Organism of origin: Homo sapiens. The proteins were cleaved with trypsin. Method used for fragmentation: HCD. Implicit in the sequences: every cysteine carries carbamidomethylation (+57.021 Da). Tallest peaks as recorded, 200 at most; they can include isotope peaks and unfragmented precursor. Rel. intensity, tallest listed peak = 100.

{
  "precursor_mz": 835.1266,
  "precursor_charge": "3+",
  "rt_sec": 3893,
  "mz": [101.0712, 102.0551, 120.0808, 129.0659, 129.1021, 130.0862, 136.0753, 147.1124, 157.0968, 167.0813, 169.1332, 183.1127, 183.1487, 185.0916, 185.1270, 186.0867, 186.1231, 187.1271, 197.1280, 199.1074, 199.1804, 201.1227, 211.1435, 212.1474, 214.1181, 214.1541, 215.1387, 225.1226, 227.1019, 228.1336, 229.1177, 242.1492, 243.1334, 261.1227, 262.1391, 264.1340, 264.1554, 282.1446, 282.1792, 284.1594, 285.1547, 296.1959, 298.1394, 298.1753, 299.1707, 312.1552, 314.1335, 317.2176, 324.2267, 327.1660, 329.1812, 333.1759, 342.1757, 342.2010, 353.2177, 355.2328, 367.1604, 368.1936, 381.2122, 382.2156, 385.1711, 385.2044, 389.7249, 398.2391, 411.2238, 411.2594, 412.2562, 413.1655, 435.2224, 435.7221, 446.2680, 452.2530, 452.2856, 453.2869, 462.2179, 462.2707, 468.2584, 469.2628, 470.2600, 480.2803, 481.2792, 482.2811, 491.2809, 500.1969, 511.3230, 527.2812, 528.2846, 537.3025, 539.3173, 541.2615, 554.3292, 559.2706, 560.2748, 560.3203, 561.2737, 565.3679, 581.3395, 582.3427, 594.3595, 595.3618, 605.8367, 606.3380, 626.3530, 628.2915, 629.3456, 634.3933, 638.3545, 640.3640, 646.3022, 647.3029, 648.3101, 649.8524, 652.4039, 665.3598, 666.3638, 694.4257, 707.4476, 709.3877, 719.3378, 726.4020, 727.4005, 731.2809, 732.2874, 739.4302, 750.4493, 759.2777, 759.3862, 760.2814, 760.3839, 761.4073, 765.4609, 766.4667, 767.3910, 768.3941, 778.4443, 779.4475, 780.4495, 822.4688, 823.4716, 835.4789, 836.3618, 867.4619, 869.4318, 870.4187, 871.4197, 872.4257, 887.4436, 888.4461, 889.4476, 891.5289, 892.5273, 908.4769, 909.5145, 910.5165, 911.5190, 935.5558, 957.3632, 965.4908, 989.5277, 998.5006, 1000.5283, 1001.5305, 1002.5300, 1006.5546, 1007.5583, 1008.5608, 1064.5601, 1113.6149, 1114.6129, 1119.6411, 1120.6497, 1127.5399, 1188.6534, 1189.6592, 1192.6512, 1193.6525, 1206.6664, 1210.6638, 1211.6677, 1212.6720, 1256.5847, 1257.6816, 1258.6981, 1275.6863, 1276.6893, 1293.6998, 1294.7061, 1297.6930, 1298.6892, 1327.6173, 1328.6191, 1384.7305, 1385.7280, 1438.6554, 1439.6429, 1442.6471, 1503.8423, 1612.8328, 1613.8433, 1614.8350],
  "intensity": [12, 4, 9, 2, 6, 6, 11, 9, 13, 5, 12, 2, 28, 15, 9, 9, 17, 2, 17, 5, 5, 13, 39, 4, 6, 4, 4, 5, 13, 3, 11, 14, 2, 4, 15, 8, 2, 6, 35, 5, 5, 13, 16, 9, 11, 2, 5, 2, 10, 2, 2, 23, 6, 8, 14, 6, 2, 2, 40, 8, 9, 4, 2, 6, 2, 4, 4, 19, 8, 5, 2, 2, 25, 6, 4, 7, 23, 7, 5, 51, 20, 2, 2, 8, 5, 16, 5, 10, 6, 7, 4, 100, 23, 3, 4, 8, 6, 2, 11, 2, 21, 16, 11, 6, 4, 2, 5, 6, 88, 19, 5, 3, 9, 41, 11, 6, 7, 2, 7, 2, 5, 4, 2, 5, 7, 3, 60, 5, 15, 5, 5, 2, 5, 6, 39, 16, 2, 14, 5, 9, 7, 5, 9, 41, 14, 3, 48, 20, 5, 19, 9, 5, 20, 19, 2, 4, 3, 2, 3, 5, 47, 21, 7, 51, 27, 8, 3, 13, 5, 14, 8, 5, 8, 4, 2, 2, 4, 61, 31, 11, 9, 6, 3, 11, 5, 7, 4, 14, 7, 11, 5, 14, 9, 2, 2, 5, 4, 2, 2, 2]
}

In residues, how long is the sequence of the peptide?
The peptide has 24 residues.

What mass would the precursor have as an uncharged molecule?
2502.358 Da, calculated as (m/z − 1.00728) × 3.

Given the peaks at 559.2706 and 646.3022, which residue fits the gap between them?
Difference 87.0316, in line with serine (S) (residue mass 87.0320).

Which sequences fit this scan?
- PSPVVGQLIDLSSPLIQLSPEADK (high, 99%)

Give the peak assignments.
imm(Q)	101.0712
imm(E)	102.0551
y1-18	129.1021
y1-17	130.0862
y1	147.1124
a2	157.0968
b2-18	167.0813
internal PV-28	169.1332
internal LS-18	183.1127
internal PL-28	183.1487
b2	185.0916
internal GQ	186.0867
internal PV	197.1280
internal PE-28	199.1074
internal LS	201.1227
internal PL	211.1435
internal PL 13C	212.1474
internal QL-28	214.1541
internal PE	227.1019
internal ID	229.1177
internal QL	242.1492
y2	262.1391
b3-18	264.1340
b3	282.1446
internal SPV	284.1594
internal VGQ	285.1547
internal PVV	296.1959
internal PEA	298.1394
internal SPL	298.1753
internal GQL	299.1707
internal SPE	314.1335
internal PLI	324.2267
internal QLS	329.1812
y3	333.1759
internal LID	342.2010
a4	353.2177
internal QLI	355.2328
b4	381.2122
b4 13C	382.2156
internal SPEA	385.1711
internal LSSP	385.2044
internal VGQL	398.2391
internal SPLI	411.2594
internal GQLI	412.2562
internal PEAD	413.1655
y8-18^2	435.2224
y8-18^2 13C	435.7221
a5	452.2856
a5 13C	453.2869
y4	462.2179
b5-18	462.2707
internal QLID	470.2600
b5	480.2803
internal PVVGQ	481.2792
internal PVVGQ 13C	482.2811
b6	537.3025
y5-18	541.2615
y5	559.2706
y5 13C	560.2748
y5 13C2	561.2737
internal PLIQL	565.3679
internal PVVGQL	594.3595
internal PVVGQL 13C	595.3618
y11^2	605.8367
y11^2 13C	606.3380
y6-18	628.2915
y6	646.3022
y6 13C	647.3029
y6 13C2	648.3101
internal PLIQLS	652.4039
b7	665.3598
b7 13C	666.3638
a8	750.4493
y7	759.3862
y7 13C	760.3839
b8	778.4443
b8 13C	779.4475
b8 13C2	780.4495
y8-18	869.4318
y8-17	870.4187
y8-17 13C	871.4197
y8-17 13C2	872.4257
y8	887.4436
y8 13C	888.4461
y8 13C2	889.4476
b9	891.5289
b9 13C	892.5273
b10-17	989.5277
y9	1000.5283
y9 13C	1001.5305
y9 13C2	1002.5300
b10	1006.5546
b10 13C	1007.5583
b10 13C2	1008.5608
y10	1113.6149
y10 13C	1114.6129
b11	1119.6411
b11 13C	1120.6497
b12-18	1188.6534
b12-18 13C	1189.6592
y11-18	1192.6512
y11-18 13C	1193.6525
b12	1206.6664
y11	1210.6638
y11 13C	1211.6677
y11 13C2	1212.6720
b13-18	1275.6863
b13-18 13C	1276.6893
b13	1293.6998
b13 13C	1294.7061
y12	1297.6930
y12 13C	1298.6892
y13	1384.7305
y13 13C	1385.7280
b15	1503.8423
y15	1612.8328
y15 13C	1613.8433
y15 13C2	1614.8350

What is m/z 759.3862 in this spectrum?
The peak at m/z 759.3862 belongs to y7, i.e. the last 7 residues (LSPEADK), charge 1+.